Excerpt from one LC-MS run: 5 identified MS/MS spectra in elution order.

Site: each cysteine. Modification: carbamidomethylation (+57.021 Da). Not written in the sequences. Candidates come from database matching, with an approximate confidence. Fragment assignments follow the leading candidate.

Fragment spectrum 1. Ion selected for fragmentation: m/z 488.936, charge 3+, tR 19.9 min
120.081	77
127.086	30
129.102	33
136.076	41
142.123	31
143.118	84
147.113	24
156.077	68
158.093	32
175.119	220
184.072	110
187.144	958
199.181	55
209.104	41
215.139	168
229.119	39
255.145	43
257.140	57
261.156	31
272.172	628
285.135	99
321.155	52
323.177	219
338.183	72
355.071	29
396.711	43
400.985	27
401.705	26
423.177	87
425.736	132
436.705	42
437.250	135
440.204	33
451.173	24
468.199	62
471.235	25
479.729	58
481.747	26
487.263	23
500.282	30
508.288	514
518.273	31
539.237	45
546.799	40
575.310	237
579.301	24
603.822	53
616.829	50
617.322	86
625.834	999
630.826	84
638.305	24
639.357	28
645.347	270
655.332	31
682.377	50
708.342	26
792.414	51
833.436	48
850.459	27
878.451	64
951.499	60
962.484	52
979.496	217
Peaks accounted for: y1-NH3 at 158.093; y1 at 175.119; a2 at 187.144; b2 at 215.139; int(VE) at 229.119; y2-NH3 at 255.145; y2 at 272.172; y7++ at 425.736; y8-NH3++ at 481.747; y4 at 500.282; y9++ at 546.799; y10++ at 575.310; y11-H2O++ at 616.829; y11-NH3++ at 617.322; y11++ at 625.834; y5-NH3 at 639.357; y12++ at 682.377; y7-NH3 at 833.436; y7 at 850.459; y8-NH3 at 962.484
First choice: TLTGIEGHRVEPR (confident, 99%)
Elemental formula: C62H105N21O20; Theoretical neutral mass: 1463.7845 Da; Matched intensity: 55%; From protein: Hexokinase-3 (HK3, P52790); Position in protein: 109-121; Taxon: Homo sapiens

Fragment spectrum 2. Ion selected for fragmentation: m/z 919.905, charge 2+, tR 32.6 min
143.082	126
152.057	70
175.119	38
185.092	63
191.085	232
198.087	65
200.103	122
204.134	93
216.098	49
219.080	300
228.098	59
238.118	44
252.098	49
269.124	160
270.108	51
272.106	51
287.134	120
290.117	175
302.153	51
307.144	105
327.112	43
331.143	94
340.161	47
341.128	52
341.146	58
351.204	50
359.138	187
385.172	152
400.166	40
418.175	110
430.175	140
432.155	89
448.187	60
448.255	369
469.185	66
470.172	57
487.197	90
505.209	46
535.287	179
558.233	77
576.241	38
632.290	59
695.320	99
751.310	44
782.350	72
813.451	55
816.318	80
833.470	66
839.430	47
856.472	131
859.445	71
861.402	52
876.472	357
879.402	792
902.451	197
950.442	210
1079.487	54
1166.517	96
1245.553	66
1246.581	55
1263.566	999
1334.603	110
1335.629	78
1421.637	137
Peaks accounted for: int(PS) at 185.092; a2 at 191.085; int(QS-H2O) at 198.087; int(AQ) at 200.103; y2 at 204.134; int(QS) at 216.098; b2 at 219.080; int(AQS-H2O) at 269.124; b3-H2O at 272.106; int(AQS) at 287.134; b3 at 290.117; int(PFG) at 302.153; int(MAQ) at 331.143; y3 at 351.204; int(APSE) at 385.172; b4-H2O at 400.166; b4 at 418.175; int(PSCS) at 432.155; y4 at 448.255; b5-H2O at 487.197; b5 at 505.209; y5 at 535.287; b6-H2O at 558.233; b6 at 576.241; y12++ at 632.290; y6 at 695.320; y7 at 782.350; y8 at 879.402; y9 at 950.442; y10 at 1079.487; y11 at 1166.517; y12-H2O at 1245.553; y12 at 1263.566; y13 at 1334.603; y14 at 1421.637
First choice: SMAQSAPSEAPSCSPFGK (confident, 99%)
Elemental formula: C76H119N21O28S2; Theoretical neutral mass: 1837.7975 Da; Matched intensity: 69%; From protein: 55 kDa erythrocyte membrane protein (MPP1, Q00013); Position in protein: 230-247; Taxon: Homo sapiens

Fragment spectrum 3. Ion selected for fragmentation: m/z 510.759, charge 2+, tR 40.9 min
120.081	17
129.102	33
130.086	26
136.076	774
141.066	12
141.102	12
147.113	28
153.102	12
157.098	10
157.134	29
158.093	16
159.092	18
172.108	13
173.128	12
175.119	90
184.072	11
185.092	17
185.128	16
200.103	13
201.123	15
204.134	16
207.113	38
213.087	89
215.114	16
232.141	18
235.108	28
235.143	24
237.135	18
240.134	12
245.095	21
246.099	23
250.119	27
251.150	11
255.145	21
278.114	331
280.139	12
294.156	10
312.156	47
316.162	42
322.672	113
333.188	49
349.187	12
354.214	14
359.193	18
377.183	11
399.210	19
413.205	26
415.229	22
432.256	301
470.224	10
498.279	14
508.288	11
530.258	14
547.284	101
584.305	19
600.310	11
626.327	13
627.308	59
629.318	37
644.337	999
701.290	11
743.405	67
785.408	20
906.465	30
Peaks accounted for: immonium Y at 136.076; y1-NH3 at 158.093; int(VT-CO) at 173.128; y1 at 175.119; int(PD-CO) at 185.092; int(VT) at 201.123; int(PD) at 213.087; y2-NH3 at 215.114; y2 at 232.141; a2 at 250.119; b2 at 278.114; int(VPD) at 312.156; y3-NH3 at 316.162; y6++ at 322.672; y3 at 333.188; a3 at 349.187; b3 at 377.183; int(PDVT) at 413.205; y4-NH3 at 415.229; y4 at 432.256; int(PDVTG) at 470.224; y5-NH3 at 530.258; y5 at 547.284; y6-H2O at 626.327; y6-NH3 at 627.308; y6 at 644.337; y7 at 743.405; y8 at 906.465
First choice: (+43.01)-AYVPDVTGR (confident, 99%)
Elemental formula: C44H69N13O15; Theoretical neutral mass: 1019.5036 Da; Matched intensity: 83%; From protein: Filamin-A (FLNA, P21333); Position in protein: 1607-1615; Taxon: Homo sapiens

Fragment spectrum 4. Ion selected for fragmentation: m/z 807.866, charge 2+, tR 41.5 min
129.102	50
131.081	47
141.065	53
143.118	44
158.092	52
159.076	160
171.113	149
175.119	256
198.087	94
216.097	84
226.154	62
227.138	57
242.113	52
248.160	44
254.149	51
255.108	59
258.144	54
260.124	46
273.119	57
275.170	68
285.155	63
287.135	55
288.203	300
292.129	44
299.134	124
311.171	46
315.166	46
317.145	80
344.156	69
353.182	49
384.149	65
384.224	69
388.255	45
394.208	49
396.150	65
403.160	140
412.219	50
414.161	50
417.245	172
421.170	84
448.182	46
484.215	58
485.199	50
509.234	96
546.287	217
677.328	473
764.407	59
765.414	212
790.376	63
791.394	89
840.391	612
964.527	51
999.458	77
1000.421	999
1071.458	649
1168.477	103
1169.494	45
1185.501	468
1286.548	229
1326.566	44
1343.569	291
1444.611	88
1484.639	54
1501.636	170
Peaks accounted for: int(GT-CO) at 131.081; int(GT-H2O) at 141.065; a2 at 143.118; y1-NH3 at 158.092; int(GT) at 159.076; b2 at 171.113; y1 at 175.119; int(TN-H2O) at 198.087; int(TN) at 216.097; int(TGT-H2O) at 242.113; b3-H2O at 254.149; int(GTN-H2O) at 255.108; int(TGT) at 260.124; int(GTN) at 273.119; int(TNA) at 287.135; y2 at 288.203; b4-H2O at 311.171; int(GTGT) at 317.145; int(GTNA) at 344.156; b5-H2O at 412.219; y3 at 417.245; y4 at 546.287; y5 at 677.328; y6 at 840.391; y7 at 1000.421; y8 at 1071.458; y9-NH3 at 1168.477; y9 at 1185.501; y10 at 1286.548; y11 at 1343.569; y12 at 1444.611; y13 at 1501.636
First choice: IGTGTNACYMEELR (confident, 99%)
Elemental formula: C66H107N19O24S2; Theoretical neutral mass: 1613.7178 Da; Matched intensity: 74%; From protein: Hexokinase-1 (HK1, P19367); Position in protein: 230-243; Taxon: Homo sapiens

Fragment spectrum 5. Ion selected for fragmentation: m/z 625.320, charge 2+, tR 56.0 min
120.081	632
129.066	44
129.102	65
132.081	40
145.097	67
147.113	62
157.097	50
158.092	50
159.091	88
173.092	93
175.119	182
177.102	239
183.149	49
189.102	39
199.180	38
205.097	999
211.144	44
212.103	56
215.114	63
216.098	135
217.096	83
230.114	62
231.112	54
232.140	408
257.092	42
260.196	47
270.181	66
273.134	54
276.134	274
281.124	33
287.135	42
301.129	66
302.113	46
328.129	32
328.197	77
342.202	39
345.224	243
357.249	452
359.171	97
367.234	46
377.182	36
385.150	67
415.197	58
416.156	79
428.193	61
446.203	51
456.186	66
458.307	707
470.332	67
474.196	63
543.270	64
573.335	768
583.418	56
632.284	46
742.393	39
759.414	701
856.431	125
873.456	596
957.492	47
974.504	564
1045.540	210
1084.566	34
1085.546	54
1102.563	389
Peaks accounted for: immonium F at 120.081; int(GA) at 129.066; int(AT-CO) at 145.097; y1-NH3 at 158.092; immonium W at 159.091; int(AT) at 173.092; y1 at 175.119; a2 at 177.102; b2 at 205.097; int(GAT-H2O) at 212.103; y2-NH3 at 215.114; int(TN) at 216.098; int(GAT) at 230.114; y2 at 232.140; int(NW-CO) at 273.134; b3 at 276.134; int(ATN) at 287.135; int(NW) at 301.129; int(WD) at 302.113; y3-NH3 at 328.197; int(DLI) at 342.202; y3 at 345.224; b4-H2O at 359.171; b4 at 377.182; int(WDL) at 415.197; int(NWD) at 416.156; y4 at 458.307; b5-NH3 at 474.196; y10-NH3++ at 543.270; y5 at 573.335; y6-NH3 at 742.393; y6 at 759.414; y7-NH3 at 856.431; y7 at 873.456; y8 at 974.504; y9 at 1045.540; y10-NH3 at 1085.546; y10 at 1102.563
First choice: FGATNWDLIGR (confident, 99%)
Elemental formula: C57H84N16O16; Theoretical neutral mass: 1248.6251 Da; Matched intensity: 83%; From protein: Protein RCC2 (RCC2, Q9P258); Position in protein: 109-119; Taxon: Homo sapiens

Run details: Sample source (organism): Homo sapiens. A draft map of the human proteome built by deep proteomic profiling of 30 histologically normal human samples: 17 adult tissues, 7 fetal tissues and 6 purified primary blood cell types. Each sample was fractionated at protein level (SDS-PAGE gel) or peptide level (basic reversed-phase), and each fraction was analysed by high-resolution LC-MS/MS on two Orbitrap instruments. Spectra were acquired by HCD fragmentation.